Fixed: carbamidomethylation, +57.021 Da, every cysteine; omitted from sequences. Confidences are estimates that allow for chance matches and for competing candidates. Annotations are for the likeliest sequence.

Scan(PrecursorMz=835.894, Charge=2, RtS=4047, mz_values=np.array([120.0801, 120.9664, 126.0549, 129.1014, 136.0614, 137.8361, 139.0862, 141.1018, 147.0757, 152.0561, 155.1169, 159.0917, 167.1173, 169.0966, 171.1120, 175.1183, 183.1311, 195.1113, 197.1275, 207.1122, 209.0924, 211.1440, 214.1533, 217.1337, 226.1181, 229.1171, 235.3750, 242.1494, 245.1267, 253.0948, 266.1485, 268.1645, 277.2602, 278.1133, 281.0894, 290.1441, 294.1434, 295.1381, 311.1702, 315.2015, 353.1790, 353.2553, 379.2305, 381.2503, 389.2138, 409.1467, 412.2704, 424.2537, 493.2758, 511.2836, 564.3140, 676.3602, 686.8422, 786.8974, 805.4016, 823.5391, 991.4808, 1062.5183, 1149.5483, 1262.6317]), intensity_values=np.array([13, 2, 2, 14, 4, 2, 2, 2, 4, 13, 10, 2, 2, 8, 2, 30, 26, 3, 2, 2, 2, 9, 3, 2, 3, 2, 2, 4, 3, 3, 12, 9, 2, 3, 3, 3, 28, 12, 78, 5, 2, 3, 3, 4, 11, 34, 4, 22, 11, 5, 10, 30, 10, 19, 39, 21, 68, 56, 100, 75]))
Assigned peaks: 175.1183 y1 +R; 290.1441 y2 +D; 389.2138 y3 +V; 676.3602 y6 +SSI; 805.4016 y7 +E; 991.4808 y8 +W; 1062.5183 y9 +A; 1149.5483 y10 +S; 1262.6317 y11 +L; 281.0894 b2 +S(ph)L; 409.1467 b3 +Q; 686.8422 y12-H2O²⁺; 311.1702 b3-H3PO4; 424.2537 b4-H3PO4; 511.2836 b5-H3PO4; 253.0948 a2; 786.8974 precursor-H3PO4²⁺; 214.1533 int(LQ-CO); 242.1494 int(LQ); 159.0917 immonium W
First choice: S(ph)LQLSAWESSIVDR [99%]
PTMs: phosphorylation on S1
Chemical formula: C69H112N19O27P
Share of listed intensity explained: 69%
Backbone bonds with an ion: 10 of 13
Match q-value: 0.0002
Protein's organism: Homo sapiens
Neutral mass: 1669.773 Da
Order not shown by the fragments: S1-L2, S9-I11

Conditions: The sample analysed here came from Homo sapiens. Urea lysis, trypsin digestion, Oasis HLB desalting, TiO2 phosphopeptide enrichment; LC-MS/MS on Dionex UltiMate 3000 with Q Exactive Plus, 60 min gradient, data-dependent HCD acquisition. Sample details: material: cancer cell line. Proteins were cut into peptides with trypsin. Acquisition was done on Q Exactive Plus.